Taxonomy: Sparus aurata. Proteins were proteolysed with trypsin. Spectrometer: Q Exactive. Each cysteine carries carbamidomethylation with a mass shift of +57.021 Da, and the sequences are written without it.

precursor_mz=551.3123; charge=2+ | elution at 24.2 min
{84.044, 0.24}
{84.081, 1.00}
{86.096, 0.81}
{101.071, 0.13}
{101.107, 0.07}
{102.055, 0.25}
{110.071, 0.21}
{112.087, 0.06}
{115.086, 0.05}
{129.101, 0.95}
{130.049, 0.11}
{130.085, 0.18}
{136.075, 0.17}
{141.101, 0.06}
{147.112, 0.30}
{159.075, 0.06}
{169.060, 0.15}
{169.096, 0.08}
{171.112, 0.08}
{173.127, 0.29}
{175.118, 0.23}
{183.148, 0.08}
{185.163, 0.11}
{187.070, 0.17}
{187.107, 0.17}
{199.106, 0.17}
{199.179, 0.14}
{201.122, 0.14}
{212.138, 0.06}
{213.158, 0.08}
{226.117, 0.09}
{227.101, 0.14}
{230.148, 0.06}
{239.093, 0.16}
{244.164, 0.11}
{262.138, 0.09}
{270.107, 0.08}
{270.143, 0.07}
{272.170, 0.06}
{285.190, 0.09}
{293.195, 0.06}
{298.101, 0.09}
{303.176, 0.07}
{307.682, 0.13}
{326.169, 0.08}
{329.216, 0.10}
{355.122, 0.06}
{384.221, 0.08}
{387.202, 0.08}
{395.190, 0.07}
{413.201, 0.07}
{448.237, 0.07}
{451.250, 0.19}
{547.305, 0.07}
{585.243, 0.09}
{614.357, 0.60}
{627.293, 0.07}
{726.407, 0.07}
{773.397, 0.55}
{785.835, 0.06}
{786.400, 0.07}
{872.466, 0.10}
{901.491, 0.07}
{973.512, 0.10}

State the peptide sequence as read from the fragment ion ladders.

The precursor's neutral mass is 1100.610 Da, given m/z 551.3123 and charge 2+.

The y series goes from the C-terminus, and its starting value is water plus a proton (19.018):
y1 147.112: +128.094 = K
y2 262.138: +115.026 = D
y ion 448.237: +186.099 = a gap that fits W, or S + V (order open)
y ion 547.305: +99.068 = V
y ion 773.397: +226.092 = a gap that fits E + P (order open)
y ion 872.466: +99.069 = V
y ion 973.512: +101.046 = T
Subtract the last y ion from the whole peptide (MH+): 128.11 = K

Reading from the N-terminal end, the b series starts at a proton (1.007):
b2 230.148: +229.141 = a gap that fits K + T (order open)
b3 329.216: +99.068 = V

What the steps support is KTV<gap 226.092>V<gap 186.099>DK; they leave the rest open.

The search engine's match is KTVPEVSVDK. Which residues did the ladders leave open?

226.092 = PE (calculated 226.095)
186.099 = SV (calculated 186.100)
Whole peptide: calculated 1100.608 Da, measured 1100.610.

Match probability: 99%
Matched peaks: 84.04 imm. E-H2O; 84.08 imm. K-NH3; 101.11 a1+; 102.06 imm. E; 129.10 y1-H2O+; 130.09 y1-NH3+; 147.11 y1+; 212.14 b2-H2O+; 230.15 b2+; 262.14 y2+; 329.22 b3+; 387.20 y7++; 448.24 y4+; 547.31 y5+; 773.40 y7+; 872.47 y8+; 973.51 y9+